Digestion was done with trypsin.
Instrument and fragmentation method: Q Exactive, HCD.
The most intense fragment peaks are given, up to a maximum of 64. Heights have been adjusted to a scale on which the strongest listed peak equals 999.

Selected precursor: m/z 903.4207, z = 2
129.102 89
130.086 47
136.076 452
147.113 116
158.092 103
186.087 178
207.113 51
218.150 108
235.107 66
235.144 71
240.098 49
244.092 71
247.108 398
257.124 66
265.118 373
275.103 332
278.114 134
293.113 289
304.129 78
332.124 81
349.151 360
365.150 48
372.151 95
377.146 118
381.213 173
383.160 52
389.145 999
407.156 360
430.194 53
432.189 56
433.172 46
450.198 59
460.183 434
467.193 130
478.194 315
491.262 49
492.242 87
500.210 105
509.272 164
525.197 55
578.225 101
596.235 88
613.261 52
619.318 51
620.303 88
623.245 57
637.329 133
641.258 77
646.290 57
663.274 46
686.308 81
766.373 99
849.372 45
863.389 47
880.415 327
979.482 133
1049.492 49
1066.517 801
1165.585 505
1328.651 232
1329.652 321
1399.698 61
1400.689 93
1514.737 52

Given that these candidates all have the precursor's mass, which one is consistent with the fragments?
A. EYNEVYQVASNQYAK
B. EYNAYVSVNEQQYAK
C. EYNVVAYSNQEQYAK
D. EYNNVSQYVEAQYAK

B fits best. Compare the matched b and y ions: 7 for A, 15 for B, 9 for C and 7 for D.

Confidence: high, 99%
Assigned peaks: y1-H2O = 129.102, y1-NH3 = 130.086, imm. Y = 136.076, y1 = 147.113, internal NA-CO = 158.092, internal NA = 186.087, internal AY-CO = 207.113, y2 = 218.150, internal AY = 235.107, internal NE = 244.092, internal QQ = 257.124, a2 = 265.118, b2-H2O = 275.103, internal YN = 278.114, b2 = 293.113, internal YNA = 349.151, internal NEQ = 372.151, y3 = 381.213, b3-H2O = 389.145, b3 = 407.156, internal SVNE = 430.194, a4 = 450.198, b4-H2O = 460.183, b4 = 478.194, y4-H2O = 491.262, y4-NH3 = 492.242, internal NEQQ = 500.210, y4 = 509.272, a5 = 613.261, y5-NH3 = 620.303, b5-H2O = 623.245, y5 = 637.329, b5 = 641.258, y6 = 766.373, y7-NH3 = 863.389, y7 = 880.415, y8 = 979.482, y9-NH3 = 1049.492, y9 = 1066.517, y10 = 1165.585, y11 = 1328.651, y11 isotope = 1329.652